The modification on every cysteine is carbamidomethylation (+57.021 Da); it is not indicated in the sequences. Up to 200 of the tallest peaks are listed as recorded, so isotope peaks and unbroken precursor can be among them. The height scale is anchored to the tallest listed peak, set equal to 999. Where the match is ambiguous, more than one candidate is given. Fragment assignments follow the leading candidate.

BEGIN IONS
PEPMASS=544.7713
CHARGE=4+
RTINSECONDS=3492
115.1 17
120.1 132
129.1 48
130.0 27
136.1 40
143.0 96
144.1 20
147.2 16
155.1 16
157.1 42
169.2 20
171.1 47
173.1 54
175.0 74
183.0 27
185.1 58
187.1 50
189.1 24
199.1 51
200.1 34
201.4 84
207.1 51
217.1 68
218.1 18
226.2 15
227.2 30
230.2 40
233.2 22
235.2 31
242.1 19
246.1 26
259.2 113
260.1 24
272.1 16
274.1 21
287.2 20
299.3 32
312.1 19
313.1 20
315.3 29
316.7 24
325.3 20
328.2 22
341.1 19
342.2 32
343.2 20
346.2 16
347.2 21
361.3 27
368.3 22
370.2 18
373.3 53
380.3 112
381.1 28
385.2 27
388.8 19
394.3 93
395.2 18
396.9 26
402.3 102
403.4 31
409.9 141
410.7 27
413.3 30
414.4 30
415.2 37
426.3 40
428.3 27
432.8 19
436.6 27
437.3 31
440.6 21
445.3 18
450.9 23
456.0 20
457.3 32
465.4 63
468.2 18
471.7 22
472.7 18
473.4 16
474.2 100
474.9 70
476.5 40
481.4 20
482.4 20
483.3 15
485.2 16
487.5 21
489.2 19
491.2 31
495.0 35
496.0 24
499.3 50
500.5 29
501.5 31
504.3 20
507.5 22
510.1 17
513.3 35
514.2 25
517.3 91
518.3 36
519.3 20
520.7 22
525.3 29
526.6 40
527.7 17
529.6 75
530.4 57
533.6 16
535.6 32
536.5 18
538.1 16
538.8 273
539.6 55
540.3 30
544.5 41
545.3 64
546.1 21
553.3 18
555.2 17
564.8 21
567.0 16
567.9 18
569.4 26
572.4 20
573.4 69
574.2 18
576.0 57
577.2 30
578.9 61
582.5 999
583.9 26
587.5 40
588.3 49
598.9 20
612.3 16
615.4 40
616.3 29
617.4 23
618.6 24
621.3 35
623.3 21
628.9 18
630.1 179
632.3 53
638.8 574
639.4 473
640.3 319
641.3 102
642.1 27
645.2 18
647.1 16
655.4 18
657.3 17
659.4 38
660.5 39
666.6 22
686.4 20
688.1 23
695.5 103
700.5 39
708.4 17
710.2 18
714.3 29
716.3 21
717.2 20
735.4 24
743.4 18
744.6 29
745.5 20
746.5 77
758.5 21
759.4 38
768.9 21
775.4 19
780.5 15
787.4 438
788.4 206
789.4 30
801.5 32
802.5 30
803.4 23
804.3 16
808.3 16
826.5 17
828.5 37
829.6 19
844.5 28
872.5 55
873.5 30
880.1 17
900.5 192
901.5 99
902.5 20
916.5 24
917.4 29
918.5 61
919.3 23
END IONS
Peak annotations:
- y3 +RAR, 402.3
- y4 +D, 517.3
- y4(2+), 259.2
- y5 +D, 632.3
- y7(2+) +SV, 409.9
- y8(2+) +E, 474.2
- y9(2+) +E, 538.8
- y10(2+) +S, 582.5
- y11(2+) +L, 638.8
- y12(2+) +I, 695.5
- b2 +AA, 143.0
- b3 +R, 299.3
- b5 +PE, 525.3
- b7 +DF, 787.4
- b7(2+), 394.3
- b8 +I, 900.5
- imm(F), 120.1
- y3 13C, 403.4
- y4 13C, 518.3
- b7 13C, 788.4
- b8 13C, 901.5
Top candidate: AARPEDFILSEESVDDRAR, almost certain, 99%
Modifications: none
Elemental formula: C91H146N28O34
Calculated monoisotopic mass: 2175.0556 Da
Precursor error: +0.2 ppm
Matched intensity: 38%
Backbone bonds with an ion: 12 of 18
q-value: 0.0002
Protein: 3'(2'),5-bisphosphonucleoside 3'(2')-phosphohydrolase (SB4_18195, A0A147IJ94)
Location: 41-59
Observed mass: 2175.056 Da
Residues the ladder does not order: P4-E5, D6-F7, S13-V14, R17-R19

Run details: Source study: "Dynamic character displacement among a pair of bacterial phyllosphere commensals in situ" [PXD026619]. Organisms in this study: Rhizobium sp. Leaf68 and Sphingomonas sp. Leaf257. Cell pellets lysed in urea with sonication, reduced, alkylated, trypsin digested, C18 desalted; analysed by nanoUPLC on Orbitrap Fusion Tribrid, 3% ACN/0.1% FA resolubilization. Proteins were proteolysed with trypsin. The instrument was Orbitrap Fusion, and the fragmentation method was HCD. Fragment masses are of low resolution, good to about 0.5 m/z.